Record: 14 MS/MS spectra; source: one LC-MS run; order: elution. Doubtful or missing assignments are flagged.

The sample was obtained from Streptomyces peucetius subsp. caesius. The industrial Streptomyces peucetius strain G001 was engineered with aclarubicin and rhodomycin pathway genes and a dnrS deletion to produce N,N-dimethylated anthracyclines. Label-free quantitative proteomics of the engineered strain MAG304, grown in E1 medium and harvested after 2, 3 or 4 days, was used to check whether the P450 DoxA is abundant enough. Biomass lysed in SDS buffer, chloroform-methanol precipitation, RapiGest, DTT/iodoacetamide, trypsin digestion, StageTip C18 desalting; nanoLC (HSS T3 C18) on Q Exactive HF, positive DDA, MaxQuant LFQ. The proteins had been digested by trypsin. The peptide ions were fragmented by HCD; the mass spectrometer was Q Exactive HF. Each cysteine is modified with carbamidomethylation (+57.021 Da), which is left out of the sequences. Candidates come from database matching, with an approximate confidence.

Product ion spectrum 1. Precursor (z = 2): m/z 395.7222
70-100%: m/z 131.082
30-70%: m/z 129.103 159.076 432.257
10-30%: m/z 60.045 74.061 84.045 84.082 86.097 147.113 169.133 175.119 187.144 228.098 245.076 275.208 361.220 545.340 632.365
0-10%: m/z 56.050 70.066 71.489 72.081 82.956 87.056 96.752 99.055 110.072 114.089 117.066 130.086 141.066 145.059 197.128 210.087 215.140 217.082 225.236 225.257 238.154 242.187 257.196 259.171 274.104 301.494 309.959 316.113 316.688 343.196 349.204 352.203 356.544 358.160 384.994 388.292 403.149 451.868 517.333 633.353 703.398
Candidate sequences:
#1 ASEDLKK, very low
#2 ASEDIKK, very low
The I/L forms fit the peaks equally well.
Marked peaks, taking the likeliest candidate: imm(S) 60.045, imm(E-18) 84.045, imm(K-17) 84.082, imm(L/I) 86.097, y1-18 129.103, y1-17 130.086, a2 131.082, b2-18 141.066, y1 147.113, b2 159.076, y2-18 257.196, y2 275.208, y5(2+) 316.688, internal EDL 358.160, y3 388.292, b4 403.149, y5 632.365

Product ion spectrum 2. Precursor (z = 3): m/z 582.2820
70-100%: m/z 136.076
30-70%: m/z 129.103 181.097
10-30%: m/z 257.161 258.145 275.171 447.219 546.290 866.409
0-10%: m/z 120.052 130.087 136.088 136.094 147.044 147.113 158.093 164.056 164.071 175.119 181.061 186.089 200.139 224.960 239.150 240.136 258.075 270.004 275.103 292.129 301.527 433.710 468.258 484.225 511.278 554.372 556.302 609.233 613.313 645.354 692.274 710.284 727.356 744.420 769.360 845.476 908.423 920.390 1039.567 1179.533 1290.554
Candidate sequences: unidentified

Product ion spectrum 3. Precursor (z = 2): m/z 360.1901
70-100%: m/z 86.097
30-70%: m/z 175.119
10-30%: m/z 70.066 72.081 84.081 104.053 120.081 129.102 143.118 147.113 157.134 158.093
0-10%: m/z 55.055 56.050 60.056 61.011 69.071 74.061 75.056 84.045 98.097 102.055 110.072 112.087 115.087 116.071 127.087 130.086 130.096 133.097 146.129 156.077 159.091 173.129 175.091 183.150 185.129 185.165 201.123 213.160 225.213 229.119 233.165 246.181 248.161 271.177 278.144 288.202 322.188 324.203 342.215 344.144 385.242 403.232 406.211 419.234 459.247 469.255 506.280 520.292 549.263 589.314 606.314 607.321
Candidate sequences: unassigned

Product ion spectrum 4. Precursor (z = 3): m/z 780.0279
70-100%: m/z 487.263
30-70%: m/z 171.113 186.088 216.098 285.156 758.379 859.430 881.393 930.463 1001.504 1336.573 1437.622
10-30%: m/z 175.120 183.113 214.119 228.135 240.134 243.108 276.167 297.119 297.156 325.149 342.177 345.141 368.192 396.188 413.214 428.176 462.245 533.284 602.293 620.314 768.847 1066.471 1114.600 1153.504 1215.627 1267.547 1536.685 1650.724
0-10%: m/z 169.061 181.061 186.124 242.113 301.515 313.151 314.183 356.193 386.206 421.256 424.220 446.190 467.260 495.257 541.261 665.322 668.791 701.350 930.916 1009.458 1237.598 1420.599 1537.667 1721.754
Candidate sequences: no peptide assigned
Part of the spectrum fits: SQETLAATGVDPNTR [z=2] - y1 175.120, b2 216.098, y2 276.167, b3 345.141, b4 446.190, y4 487.263, y5 602.293, b7 701.350, y7 758.379, y8 859.430, y9 930.463, y10 1001.504, y12 1215.627

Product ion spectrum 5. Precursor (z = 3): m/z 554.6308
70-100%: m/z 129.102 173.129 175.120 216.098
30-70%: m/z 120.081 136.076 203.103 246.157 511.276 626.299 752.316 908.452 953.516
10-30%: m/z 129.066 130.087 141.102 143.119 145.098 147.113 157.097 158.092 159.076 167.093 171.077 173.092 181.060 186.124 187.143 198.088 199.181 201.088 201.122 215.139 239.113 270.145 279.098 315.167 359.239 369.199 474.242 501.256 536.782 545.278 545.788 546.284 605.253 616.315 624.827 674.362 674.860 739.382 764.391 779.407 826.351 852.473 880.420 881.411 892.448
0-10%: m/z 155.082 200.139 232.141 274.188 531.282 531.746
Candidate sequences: no peptide assigned

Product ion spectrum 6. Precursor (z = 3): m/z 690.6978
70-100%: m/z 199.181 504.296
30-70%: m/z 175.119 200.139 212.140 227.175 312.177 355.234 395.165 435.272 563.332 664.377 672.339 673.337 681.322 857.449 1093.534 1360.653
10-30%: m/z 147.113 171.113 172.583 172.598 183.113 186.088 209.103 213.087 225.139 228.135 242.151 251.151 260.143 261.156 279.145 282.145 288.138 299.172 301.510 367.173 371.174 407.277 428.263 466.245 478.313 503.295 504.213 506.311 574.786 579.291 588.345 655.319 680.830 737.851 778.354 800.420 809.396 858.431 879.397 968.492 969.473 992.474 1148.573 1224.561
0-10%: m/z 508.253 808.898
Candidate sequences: no reliable match

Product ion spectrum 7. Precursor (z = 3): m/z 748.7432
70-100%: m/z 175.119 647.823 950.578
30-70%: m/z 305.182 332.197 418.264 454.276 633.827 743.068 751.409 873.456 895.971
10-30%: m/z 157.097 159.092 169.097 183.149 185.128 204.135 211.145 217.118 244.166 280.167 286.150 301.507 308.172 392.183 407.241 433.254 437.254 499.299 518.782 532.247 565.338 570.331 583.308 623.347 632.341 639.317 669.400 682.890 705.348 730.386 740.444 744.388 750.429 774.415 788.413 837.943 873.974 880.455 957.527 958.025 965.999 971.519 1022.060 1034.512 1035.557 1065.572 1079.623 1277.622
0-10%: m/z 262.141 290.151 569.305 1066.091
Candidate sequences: unknown

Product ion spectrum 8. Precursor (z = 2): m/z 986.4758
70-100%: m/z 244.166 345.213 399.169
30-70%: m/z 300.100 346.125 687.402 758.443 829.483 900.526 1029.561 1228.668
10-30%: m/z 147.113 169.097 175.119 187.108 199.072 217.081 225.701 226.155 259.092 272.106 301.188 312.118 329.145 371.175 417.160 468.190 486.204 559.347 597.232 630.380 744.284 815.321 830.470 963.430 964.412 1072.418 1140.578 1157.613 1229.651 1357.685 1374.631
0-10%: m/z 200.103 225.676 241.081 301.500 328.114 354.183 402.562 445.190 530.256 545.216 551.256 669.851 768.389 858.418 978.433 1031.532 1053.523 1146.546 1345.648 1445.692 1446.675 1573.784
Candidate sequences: unidentified

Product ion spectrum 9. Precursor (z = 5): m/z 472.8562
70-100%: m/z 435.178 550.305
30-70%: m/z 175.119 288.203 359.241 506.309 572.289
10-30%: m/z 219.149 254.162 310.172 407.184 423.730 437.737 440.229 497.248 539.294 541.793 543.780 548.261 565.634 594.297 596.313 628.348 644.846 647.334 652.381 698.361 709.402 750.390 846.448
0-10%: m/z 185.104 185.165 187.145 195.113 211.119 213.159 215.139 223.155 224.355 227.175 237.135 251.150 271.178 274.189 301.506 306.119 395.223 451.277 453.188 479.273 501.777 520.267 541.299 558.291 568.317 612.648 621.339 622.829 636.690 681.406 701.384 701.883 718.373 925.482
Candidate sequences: no peptide assigned

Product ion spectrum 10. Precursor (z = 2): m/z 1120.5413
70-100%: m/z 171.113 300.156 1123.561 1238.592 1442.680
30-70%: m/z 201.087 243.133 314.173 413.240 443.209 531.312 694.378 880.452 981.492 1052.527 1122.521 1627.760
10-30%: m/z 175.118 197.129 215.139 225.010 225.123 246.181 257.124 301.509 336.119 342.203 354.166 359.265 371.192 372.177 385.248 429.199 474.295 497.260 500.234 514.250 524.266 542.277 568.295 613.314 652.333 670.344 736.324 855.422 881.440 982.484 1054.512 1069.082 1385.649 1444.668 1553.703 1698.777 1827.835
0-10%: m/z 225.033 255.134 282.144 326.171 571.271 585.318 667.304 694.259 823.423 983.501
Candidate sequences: no confident match

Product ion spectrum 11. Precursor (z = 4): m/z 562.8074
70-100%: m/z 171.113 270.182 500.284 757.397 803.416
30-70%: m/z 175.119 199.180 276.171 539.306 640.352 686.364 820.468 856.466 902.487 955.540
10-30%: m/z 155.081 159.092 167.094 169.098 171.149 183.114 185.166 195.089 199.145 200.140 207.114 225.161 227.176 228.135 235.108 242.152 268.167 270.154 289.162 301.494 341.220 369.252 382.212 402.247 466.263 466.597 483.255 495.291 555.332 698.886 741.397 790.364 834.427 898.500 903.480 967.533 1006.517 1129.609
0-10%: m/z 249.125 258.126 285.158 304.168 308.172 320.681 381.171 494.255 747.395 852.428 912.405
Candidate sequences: unidentified

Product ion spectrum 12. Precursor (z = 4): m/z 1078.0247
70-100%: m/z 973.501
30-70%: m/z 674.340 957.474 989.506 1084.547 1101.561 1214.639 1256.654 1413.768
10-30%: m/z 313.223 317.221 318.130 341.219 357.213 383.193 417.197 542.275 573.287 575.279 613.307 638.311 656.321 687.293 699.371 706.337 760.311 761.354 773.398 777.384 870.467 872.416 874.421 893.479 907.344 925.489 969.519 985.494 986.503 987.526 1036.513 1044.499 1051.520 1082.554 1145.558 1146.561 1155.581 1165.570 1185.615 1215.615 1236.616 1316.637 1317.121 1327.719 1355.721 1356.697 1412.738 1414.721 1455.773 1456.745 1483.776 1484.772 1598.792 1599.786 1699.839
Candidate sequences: none found
Part of the spectrum fits: VAGILTDAGVATVITSAATHER [z=2] - b4 341.219, y5 613.307, y8 872.416, y11 1185.615, y12 1256.654, y13 1355.721

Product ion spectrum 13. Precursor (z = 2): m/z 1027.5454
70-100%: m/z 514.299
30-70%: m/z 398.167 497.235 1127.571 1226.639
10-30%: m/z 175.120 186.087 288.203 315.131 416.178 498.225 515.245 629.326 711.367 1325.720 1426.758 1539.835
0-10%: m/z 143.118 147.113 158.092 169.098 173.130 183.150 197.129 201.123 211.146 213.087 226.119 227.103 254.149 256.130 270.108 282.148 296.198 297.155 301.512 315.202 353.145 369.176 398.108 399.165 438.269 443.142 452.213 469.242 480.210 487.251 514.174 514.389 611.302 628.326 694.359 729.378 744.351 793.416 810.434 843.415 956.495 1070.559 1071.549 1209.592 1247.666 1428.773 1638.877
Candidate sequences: unidentified

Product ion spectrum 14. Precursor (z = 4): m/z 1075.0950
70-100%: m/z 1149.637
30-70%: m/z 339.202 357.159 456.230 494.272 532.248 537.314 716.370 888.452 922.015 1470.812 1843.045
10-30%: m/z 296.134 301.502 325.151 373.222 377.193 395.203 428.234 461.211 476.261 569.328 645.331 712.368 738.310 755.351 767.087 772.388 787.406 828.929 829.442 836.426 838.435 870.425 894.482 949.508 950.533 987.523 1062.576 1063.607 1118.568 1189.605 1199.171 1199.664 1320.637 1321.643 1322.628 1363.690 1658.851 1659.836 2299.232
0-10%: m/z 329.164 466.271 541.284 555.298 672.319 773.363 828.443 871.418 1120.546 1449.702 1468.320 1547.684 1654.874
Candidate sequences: no peptide assigned